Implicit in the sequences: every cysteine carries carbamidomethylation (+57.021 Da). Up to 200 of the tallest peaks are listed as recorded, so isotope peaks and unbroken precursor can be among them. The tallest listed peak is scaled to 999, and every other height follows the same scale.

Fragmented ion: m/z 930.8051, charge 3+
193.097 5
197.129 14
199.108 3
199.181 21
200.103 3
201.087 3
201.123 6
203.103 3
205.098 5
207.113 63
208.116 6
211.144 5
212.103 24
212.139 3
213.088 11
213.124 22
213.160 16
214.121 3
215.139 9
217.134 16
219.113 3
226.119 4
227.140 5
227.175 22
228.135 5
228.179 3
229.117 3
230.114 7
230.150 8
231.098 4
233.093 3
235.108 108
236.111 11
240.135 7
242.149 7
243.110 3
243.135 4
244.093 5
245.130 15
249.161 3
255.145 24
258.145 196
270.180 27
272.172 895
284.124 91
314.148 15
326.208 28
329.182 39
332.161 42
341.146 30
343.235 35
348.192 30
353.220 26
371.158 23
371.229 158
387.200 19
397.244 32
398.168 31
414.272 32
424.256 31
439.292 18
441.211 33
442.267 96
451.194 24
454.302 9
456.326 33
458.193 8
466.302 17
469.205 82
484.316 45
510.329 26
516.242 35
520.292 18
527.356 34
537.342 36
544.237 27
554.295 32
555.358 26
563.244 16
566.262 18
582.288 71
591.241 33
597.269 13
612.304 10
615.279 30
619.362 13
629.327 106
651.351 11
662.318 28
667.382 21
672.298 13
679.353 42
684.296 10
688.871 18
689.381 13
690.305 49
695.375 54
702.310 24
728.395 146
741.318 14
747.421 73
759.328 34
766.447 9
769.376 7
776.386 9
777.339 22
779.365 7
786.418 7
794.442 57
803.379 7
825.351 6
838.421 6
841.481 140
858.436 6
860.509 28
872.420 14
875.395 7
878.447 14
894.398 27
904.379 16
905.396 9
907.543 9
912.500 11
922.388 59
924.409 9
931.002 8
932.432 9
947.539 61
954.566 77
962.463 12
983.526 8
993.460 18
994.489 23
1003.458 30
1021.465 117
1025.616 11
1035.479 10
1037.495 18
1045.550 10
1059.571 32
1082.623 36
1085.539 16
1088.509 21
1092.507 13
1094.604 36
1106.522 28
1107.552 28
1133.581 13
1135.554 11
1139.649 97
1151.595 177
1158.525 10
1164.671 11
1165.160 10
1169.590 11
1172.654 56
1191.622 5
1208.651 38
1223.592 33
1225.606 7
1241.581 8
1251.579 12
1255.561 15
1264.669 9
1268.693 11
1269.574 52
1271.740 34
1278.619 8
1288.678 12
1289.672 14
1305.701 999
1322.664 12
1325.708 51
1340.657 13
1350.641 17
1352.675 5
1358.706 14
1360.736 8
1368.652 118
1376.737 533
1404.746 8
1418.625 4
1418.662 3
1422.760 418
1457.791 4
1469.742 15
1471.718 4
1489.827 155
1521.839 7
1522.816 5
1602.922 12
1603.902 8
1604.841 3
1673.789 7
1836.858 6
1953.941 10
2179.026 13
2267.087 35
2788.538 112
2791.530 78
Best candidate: AYLPFSPDASGYVPGEGGALLVLEDPR, probability 0.99
Mods: none
Elemental formula: C128H192N30O40
Precursor error: +0.8 ppm
Backbone bonds with an ion: 18 of 26
Organism: Streptomyces rimosus
Precursor neutral mass: 2789.393 Da
Peaks accounted for: 207.113 a2 | 208.116 a2 13C | 235.108 b2 | 236.111 b2 13C | 242.149 GAL internal | 244.093 GEG internal | 255.145 y2-NH3 | 272.172 y2 | 284.124 PDA internal | 314.148 PFS-H2O internal | 332.161 PFS internal | 341.146 PGEG internal | 348.192 b3 | 371.158 SPDA internal | 387.200 y3 | 398.168 PGEGG internal | 469.205 PGEGGA internal | 516.242 y4 | 544.237 PFSPD internal | 591.241 PDASGY internal | 612.304 y5-NH3 | 615.279 PFSPDA internal | 629.327 y5 | 651.351 a6 | 679.353 b6 | 728.395 y6 | 841.481 y7 | 954.566 y8 | 962.463 b9 | 1082.623 y10 | 1088.509 b11-H2O | 1106.522 b11 | 1139.649 y11 | 1241.581 a12 | 1251.579 b12-H2O | 1268.693 y12 | 1269.574 b12 | 1325.708 y13 | 1340.657 a13 | 1350.641 b13-H2O | 1368.652 b13 | 1404.746 y14-H2O | 1422.760 y14 | 1521.839 y15 | 1836.858 b19

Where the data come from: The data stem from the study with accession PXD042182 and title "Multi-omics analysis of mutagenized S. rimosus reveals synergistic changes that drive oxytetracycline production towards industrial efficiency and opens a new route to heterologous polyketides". Taxon: Streptomyces rimosus subsp. rimosus. Sample details: material: cells. Proteolytic enzyme: trypsin. The instrument in this experiment was Q Exactive HF. Fragment m/z values are singly charged equivalents where a charge could be assigned, and as recorded otherwise.